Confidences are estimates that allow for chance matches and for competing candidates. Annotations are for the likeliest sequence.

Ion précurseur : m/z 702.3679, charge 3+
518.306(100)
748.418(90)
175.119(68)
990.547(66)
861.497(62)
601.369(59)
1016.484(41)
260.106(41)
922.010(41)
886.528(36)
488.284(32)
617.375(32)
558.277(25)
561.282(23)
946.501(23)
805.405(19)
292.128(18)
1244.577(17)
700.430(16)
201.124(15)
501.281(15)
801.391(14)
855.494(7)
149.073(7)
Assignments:
y1 175.119
y4 518.306
y5 617.375
y6 748.418
y7 861.497
y8 990.547
b7 801.391
b9 1016.484
b10^2+ 558.277
b11 1244.577
y4-NH3 501.281
Interpretation: VRDEMGLTNVEIMVPFVR, fairly confident
Mods: none
Theoretical neutral mass: 2104.0809 Da
Precursor mass error: +0.5 ppm
Share of listed intensity explained: 61%
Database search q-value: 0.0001
Neutral mass: 2104.082 Da

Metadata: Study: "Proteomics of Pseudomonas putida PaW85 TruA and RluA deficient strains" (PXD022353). The sample was prepared from Pseudomonas putida KT2440. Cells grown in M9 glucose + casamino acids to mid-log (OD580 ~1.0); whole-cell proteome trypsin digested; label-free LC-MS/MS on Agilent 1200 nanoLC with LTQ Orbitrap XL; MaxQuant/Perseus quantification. Recorded for this sample: strain: PaW85 (KT2440 isogenic); material: whole cells; genotype: wild type; medium: M9 glucose + casamino acids; time: mid-log phase. The sample was digested using trypsin. Spectra from LTQ Orbitrap XL.